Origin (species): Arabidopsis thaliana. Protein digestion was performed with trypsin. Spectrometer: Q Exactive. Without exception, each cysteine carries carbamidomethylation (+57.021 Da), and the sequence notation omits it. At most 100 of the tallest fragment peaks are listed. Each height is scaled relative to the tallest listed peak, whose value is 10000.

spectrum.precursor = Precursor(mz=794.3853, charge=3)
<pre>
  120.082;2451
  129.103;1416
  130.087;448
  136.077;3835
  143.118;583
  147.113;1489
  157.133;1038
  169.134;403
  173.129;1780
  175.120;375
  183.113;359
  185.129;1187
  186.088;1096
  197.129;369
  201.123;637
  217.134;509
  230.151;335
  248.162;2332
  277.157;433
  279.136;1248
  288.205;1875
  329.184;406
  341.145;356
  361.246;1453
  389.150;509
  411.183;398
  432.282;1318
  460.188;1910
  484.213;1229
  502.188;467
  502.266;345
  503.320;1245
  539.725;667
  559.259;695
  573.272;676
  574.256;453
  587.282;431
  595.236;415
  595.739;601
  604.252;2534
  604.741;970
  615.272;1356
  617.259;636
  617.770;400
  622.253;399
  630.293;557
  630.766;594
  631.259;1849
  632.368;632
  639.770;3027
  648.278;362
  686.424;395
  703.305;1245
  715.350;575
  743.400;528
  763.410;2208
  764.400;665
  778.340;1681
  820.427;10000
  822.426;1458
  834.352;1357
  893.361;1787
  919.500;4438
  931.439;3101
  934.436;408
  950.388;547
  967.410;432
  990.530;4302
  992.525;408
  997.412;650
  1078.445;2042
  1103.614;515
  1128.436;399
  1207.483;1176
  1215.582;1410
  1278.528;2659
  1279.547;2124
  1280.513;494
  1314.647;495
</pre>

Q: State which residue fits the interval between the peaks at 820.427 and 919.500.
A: The gap equals 99.073 and corresponds to valine (V), which has a residue mass of 99.068.

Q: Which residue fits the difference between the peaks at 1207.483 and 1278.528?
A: Taking the difference yields 71.045, in agreement with alanine (A), residue mass 71.037.

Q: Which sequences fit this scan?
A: GFCHLYDGQEALAVGMEAAITK (99%)

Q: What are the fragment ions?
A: 820.427 -> y8, 919.500 -> y9, 990.530 -> y10, 136.077 -> imm Y, 639.770 -> b11^2, 1278.528 -> b11, 604.252 -> b10^2, 120.082 -> imm F, 248.162 -> y2, 763.410 -> y7, 1078.445 -> b9, 631.259 -> b11-17^2, 893.361 -> b7, 778.340 -> b6, 147.113 -> y1, 361.246 -> y3, 129.103 -> y1-18, 615.272 -> b5, 432.282 -> y4, 503.320 -> y5, 185.129 -> internal AL, 1207.483 -> b10, 186.088 -> internal GQ, 157.133 -> internal AL-28, 539.725 -> b9^2, 632.368 -> y6, 595.739 -> b10-17^2, 630.766 -> b11-18^2, 950.388 -> b8, 1103.614 -> y11, 389.150 -> internal GMEA, 502.188 -> b4, 130.087 -> y1-17, 277.157 -> internal LY, 587.282 -> a5, 595.236 -> b10-18^2, 411.183 -> internal CHL, 230.151 -> y2-18

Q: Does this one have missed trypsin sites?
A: No, none.

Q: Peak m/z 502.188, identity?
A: The peak at m/z 502.188 is assigned to b4, which represents the first 4 residues (GFCH), charge 1+.

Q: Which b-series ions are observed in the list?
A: b4, b5, b6, b7, b8, b9, b10 and b11.

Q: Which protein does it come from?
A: Pyruvate dehydrogenase E1 component subunit alpha-2, mitochondrial (IAR4, Q8H1Y0), residues 91 to 112 (shared; other genes: 2).